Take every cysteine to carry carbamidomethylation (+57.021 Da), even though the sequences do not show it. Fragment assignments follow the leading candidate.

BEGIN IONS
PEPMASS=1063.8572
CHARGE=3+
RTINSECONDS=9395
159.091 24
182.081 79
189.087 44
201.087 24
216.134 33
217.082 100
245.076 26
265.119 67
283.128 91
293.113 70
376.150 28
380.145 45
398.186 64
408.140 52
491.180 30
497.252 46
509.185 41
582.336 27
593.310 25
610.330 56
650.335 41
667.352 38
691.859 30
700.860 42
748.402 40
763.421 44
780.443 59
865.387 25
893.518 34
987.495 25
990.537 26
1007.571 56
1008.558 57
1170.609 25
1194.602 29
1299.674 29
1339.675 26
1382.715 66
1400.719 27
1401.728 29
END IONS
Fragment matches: y1 +Y 182.081, y2 +T 283.128, b5 610.330, b6 +G 667.352, b7 +L 780.443, b8 +L 893.518, b9 +N 1007.571, b10 +Y 1170.609, b11 +E 1299.674, b12 +T 1400.719, y2-H2O 265.119, y3-H2O 380.145, y4-H2O 509.185, b5-NH3 593.310, b6-NH3 650.335, b7-NH3 763.421, b9-NH3 990.537, b12-H2O 1382.715, a5 582.336, int(DT-CO) 189.087, int(AE) 201.087, int(SK) 216.134, int(DT) 217.082, int(ED) 245.076, int(YE) 293.113, int(YED) 408.140, int(PWNV) 497.252, imm. W 159.091, b12 13C 1401.728
Sequences that fit: {"LPWNVGLLNYETIAEETVSKEIYEDTY": "90%"}
PTMs: none; Chemical formula: C146H217N31O49; Theoretical neutral mass: 3188.5441 Da; Precursor mass error: +1.8 ppm; Bond coverage: 10 of 26; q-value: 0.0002; Protein: Complement component C9 (c9, A0A1S3LT49); Protein positions: 200-226; Peptide ends: one end was not made by the enzyme

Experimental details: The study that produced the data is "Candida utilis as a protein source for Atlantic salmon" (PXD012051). Material from Salmo salar was analysed. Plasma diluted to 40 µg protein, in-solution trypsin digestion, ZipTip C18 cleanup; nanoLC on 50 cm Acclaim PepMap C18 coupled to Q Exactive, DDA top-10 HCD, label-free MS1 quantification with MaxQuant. Sample details: material: blood plasma. Digestion: trypsin. Run on Q Exactive.